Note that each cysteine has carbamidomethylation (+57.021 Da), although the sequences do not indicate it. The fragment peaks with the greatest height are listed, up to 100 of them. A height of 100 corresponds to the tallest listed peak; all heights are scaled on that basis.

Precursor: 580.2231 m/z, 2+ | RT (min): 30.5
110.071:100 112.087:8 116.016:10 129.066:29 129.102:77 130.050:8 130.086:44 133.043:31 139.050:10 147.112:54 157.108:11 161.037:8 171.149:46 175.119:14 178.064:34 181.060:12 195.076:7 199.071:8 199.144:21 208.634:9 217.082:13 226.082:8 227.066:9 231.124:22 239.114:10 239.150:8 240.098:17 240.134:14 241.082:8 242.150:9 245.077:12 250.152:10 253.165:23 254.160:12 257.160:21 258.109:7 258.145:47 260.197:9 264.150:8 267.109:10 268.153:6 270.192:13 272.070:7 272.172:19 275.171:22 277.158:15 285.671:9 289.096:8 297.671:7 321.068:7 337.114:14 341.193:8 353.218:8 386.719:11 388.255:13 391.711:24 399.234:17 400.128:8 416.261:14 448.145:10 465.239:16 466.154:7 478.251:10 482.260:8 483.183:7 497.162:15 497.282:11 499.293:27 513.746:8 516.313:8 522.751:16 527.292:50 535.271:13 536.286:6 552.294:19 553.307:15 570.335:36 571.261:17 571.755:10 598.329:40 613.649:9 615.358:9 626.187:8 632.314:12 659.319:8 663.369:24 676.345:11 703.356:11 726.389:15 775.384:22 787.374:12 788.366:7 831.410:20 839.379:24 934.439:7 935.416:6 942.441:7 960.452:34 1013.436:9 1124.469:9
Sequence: CCSEM(+15.99)SELK
Estimated probability: 0.90
Other possibilities: nothing close
Calculated mass: 1158.4355 Da; Precursor mass error: -3.3 ppm; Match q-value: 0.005; Neutral mass: 1158.432 Da
Ions assigned: 147.11 -> y1, 260.20 -> y2, 839.38 -> y7, 321.07 -> b2, 129.10 -> y1-H2O, 130.09 -> y1-NH3, 775.38 -> y7-CH4SO, 935.42 -> y8-CH4SO, 133.04 -> a1

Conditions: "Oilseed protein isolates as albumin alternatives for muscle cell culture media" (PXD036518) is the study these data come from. Enzymatic digestion was performed using trypsin. Instrument: Orbitrap Exploris 480 (fragmentation by HCD).